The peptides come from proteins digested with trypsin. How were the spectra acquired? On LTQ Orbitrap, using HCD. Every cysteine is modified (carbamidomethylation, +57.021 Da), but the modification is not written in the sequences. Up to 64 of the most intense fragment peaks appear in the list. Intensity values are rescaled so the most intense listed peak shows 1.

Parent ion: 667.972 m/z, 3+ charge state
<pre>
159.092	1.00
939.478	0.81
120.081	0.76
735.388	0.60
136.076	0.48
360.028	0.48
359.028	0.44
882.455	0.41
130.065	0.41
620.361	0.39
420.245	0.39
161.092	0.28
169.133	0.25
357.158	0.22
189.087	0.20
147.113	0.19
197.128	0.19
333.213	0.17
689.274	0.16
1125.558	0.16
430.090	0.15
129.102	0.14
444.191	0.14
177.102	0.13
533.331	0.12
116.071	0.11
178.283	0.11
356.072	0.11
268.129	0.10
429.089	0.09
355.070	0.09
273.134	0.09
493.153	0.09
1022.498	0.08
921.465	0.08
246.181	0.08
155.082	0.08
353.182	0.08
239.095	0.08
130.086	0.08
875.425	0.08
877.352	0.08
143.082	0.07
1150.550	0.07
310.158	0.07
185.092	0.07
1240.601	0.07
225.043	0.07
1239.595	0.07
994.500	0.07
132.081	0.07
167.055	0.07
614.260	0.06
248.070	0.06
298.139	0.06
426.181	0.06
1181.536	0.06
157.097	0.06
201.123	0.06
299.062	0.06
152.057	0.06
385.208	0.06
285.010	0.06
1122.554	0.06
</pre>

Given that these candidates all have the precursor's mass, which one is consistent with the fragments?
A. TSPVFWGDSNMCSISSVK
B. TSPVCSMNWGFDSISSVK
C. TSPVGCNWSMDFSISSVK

Option B. The b and y ions that match come to 9 for A, 14 for B and 9 for C.

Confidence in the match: 0.99
Fragment matches: {"imm. F": 120.081, "y1-18": 129.102, "y1-17": 130.086, "y1": 147.113, "internal-SP-28": 157.097, "imm. W": 159.092, "a2": 161.092, "internal-PV-28": 169.133, "internal-SP": 185.092, "b2": 189.087, "internal-PV": 197.128, "internal-SI": 201.123, "y2": 246.181, "internal-CS": 248.070, "b3-18": 268.129, "y3": 333.213, "internal-PVC": 357.158, "b4": 385.208, "y4": 420.245, "internal-SPVC": 444.191, "internal-CSMN": 493.153, "y5": 533.331, "b6-18": 614.260, "y6": 620.361, "internal-PVCSMN": 689.274, "y7": 735.388, "b8": 877.352, "y8": 882.455, "y9-18": 921.465, "y9": 939.478, "y10": 1125.558, "y11": 1239.595, "y11 13C": 1240.601}